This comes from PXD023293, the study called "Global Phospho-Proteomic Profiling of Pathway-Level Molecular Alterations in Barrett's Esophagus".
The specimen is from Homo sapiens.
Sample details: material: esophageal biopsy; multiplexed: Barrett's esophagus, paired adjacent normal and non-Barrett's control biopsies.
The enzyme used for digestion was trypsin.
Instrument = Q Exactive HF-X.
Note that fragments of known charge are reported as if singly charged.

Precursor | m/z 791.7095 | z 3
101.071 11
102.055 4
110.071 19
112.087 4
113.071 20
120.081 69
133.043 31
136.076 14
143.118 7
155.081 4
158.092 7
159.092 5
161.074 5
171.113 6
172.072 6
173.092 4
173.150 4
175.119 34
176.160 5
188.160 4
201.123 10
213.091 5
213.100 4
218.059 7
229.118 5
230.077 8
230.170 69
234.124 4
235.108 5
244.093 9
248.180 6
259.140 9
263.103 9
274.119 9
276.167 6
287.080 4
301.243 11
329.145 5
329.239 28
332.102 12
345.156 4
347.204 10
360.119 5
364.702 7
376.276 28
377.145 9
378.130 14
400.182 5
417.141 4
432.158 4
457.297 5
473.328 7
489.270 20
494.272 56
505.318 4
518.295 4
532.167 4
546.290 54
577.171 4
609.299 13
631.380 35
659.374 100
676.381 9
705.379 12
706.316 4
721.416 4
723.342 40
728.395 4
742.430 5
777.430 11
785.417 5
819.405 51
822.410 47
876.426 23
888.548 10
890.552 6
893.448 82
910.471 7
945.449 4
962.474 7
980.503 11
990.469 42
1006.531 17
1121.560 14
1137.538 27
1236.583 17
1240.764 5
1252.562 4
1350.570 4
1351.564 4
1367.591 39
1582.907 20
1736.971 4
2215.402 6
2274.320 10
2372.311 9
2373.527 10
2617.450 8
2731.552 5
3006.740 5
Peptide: (+229.16)-VC(+57.02)GLC(+57.02)GNFDDIAVNDFATR
Estimated probability: 99%
Chemical formula: C98[13C]4H158N27[15N]O33S2; Calculated monoisotopic mass: 2372.1092 Da; Explained intensity: 74%; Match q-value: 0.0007; Taxon: Homo sapiens; Measured neutral mass: 2372.107 Da
Fragment annotation: b4 659.374; y8 893.448; imm. F 120.081; cleaved tag 230.170; y4 494.272; b3 546.290; b5 819.405; y7 822.410; b7 990.469; y6 723.342; b10 1367.591; a4 631.380; y1 175.119; imm. C(cam) 133.043; b1 329.239; b8 1137.538; b6 876.426; b2 489.270; y11 1236.583; y9 1006.531; internal FDD 378.130; y10 1121.560; y5 609.299; internal C(+57.02)GN 332.102; a1 301.243; internal DI-CO 201.123; y3 347.204; internal NFD 377.145; y2-NH3 259.140; internal FD 263.103; internal ND 230.077; internal C(+57.02)G 218.059; a7 962.474; y1-NH3 158.092; internal GL-CO 143.118; internal GL 171.113; y2 276.167; internal GN 172.072; internal DI 229.118; internal FD-CO 235.108; internal AVND 400.182; internal VND 329.145; internal AT 173.092; b9 1252.562; y6-NH3 706.316; b10-NH3 M+1 1351.564; imm. R-NH3 112.087; a3 518.295; internal AT-H2O 155.081; b10-NH3 1350.570